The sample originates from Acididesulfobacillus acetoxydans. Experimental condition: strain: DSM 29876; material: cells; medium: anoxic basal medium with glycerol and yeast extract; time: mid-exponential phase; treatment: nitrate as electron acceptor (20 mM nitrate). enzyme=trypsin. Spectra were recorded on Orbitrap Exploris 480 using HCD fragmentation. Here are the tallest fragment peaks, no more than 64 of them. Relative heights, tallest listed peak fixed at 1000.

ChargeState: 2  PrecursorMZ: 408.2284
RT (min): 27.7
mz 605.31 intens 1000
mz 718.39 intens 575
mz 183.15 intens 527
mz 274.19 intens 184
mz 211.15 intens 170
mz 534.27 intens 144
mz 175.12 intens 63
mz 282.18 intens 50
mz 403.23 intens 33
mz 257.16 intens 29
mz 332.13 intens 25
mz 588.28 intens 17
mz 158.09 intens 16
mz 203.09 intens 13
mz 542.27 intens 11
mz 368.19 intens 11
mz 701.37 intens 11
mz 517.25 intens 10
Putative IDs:
* PLAMEVR | very high
Modifications: none
Molecular formula: C35H62N10O10S
Precursor error: +6.3 ppm
Bond coverage: 6 of 6
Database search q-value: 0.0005
Source protein: CO-methylating acetyl-CoA synthase (DEACI_1304, A0A8S0WGF2)
Residues: 300-306
Annotated peaks: 158.09 is y1-NH3, 175.12 is y1, 183.15 is a2, 203.09 is int. AM, 211.15 is b2, 257.16 is y2-NH3, 274.19 is y2, 282.18 is b3, 332.13 is int. AME, 403.23 is y3, 517.25 is y4-NH3, 534.27 is y4, 542.27 is b5, 588.28 is y5-NH3, 605.31 is y5, 701.37 is y6-NH3, 718.39 is y6